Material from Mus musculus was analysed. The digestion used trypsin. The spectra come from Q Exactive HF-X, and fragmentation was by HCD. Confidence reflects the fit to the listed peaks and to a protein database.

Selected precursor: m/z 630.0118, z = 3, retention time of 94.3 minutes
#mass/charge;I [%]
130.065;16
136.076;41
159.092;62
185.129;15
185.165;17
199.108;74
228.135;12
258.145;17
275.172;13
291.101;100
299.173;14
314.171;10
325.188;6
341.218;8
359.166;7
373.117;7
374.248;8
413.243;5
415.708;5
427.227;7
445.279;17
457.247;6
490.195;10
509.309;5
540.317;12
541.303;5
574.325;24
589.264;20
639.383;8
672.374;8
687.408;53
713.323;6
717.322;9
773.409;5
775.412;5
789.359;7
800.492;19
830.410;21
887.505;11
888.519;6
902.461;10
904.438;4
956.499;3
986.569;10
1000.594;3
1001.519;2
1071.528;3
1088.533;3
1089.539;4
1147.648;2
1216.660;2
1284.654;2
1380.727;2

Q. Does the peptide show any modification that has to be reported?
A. No modifications to list.

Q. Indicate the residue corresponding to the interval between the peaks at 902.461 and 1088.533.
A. Taking the difference yields 186.072, in agreement with tryptophan (W), residue mass 186.079.

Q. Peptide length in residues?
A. It has 16 residues.

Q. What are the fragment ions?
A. 275.172 (y2); 445.279 (y4); 574.325 (y5); 687.408 (y6); 800.492 (y7); 986.569 (y8); 1216.660 (y10); 185.129 (b2); 299.173 (b3); 509.309 (b5); 672.374 (b6); 902.461 (b8); 1088.533 (b9); 258.145 (y2-NH3); 1071.528 (b9-NH3); 228.135 (internal-VQ); 314.171 (internal-LEA); 325.188 (internal-NPL); 413.243 (internal-LEAV); 136.076 (imm(Y)); 159.092 (imm(W)); 1089.539 (b9 M+1)

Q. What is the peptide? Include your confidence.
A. LANPLYTEWILEAVQK
ID confidence: 99%

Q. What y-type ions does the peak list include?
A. y2, y4, y5, y6, y7, y8 and y10.

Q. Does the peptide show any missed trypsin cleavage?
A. It has none.